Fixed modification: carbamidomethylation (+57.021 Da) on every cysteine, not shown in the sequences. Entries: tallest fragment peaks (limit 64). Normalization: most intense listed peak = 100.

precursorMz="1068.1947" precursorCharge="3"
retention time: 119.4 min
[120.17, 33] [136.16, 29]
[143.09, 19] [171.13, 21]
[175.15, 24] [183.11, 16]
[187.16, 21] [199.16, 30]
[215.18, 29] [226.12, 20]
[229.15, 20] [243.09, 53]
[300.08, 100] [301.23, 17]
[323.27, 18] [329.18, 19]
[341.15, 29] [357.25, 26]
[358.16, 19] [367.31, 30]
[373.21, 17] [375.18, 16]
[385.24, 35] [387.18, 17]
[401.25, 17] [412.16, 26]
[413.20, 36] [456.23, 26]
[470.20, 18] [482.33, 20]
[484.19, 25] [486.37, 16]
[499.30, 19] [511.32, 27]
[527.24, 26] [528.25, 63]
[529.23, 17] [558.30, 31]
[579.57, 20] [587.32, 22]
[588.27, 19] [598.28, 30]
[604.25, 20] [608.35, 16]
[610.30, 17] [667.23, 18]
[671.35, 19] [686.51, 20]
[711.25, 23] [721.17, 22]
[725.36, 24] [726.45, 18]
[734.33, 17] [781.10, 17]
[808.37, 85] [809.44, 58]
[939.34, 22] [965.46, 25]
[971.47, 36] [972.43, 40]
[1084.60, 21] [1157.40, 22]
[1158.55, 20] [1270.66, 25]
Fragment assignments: y1 +R at 175.15; y4 +SHG at 456.23; y5 +A at 527.24; y6 +A at 598.28; y7 +I at 711.25; y8 +P at 808.37; y9 +Y at 971.47; y9 2+ at 486.37; y10 +I at 1084.60; y12 +GE at 1270.66; b2 +(+26)-TD at 243.09; b3 +G at 300.08; b4 +L at 413.20; b5 +D at 528.25; b9 at 939.34; a4 at 385.24; a2 or y2-NH3 at 215.18; F immonium at 120.17; Y immonium at 136.16; b5 M+1 at 529.23
Ranked matches:
1. (+26)-TDGLDPDQAVVDFYSLGLGEIYPIAASHGR (fairly confident)
Theoretical neutral mass: 3201.5619 Da | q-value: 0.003 | Observed mass: 3201.562 Da

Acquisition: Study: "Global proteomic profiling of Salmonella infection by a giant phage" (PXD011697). The specimen is from Salmonella phage SPN3US. Recorded for this sample: material: cells; medium: M9CA medium with glucose. The enzyme used for digestion was trypsin. Instrument for these spectra: Orbitrap Fusion Lumos. Fragments were measured at unit resolution, so match them within 0.5 m/z.